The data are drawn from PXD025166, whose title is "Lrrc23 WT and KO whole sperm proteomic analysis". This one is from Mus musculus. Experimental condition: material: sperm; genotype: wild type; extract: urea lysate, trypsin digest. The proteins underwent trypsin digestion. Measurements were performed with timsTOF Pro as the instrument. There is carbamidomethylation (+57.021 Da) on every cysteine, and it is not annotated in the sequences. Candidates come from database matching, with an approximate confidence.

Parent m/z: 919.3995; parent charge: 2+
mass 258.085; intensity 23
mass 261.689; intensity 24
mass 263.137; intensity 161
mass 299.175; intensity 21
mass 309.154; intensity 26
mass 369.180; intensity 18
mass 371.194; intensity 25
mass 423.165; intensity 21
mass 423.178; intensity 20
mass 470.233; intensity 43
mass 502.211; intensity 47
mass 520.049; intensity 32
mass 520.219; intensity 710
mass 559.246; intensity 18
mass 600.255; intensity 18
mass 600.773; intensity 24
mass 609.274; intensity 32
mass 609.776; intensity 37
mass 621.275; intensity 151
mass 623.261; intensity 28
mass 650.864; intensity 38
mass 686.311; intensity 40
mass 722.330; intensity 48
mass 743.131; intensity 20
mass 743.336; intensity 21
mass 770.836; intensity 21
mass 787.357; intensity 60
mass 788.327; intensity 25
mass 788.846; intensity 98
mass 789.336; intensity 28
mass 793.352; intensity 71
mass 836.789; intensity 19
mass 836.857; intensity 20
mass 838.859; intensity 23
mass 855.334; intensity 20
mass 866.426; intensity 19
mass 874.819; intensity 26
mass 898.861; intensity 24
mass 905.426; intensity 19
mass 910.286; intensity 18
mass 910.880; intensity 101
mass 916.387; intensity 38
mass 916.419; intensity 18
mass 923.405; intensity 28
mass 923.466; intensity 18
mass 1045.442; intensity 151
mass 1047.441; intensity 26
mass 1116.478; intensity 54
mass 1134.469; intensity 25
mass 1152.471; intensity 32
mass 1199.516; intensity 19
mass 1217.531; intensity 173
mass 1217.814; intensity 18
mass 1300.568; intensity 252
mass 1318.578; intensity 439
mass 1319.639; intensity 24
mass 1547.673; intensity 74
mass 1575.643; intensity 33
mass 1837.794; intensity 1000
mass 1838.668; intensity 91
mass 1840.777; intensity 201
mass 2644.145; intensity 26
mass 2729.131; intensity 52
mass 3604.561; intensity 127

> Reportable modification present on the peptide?
No modification to report.

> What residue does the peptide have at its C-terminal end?
Phenylalanine, F.

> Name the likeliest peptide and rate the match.
RPDTSETEEATTPCPF
Probability: 0.99

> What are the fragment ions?
263.137  y(2)
371.194  internal-ATTP
423.165  y(3)
470.233  b(4)
502.211  y(4)-H2O
520.219  y(4)
600.255  b(11)-H2O++
609.274  b(11)++
609.776  b(11)++ isotope
621.275  y(5)
686.311  b(6)
722.330  y(6)
787.357  b(7)
788.327  b(14)++
793.352  y(7)
836.857  b(15)++
910.880  precursor-NH3++
916.387  b(8)
1045.442  b(9)
1116.478  b(10)
1134.469  y(10)-H2O
1152.471  y(10)
1199.516  b(11)-H2O
1217.531  b(11)
1300.568  b(12)-H2O
1318.578  b(12)
1575.643  b(14)
1837.794  precursor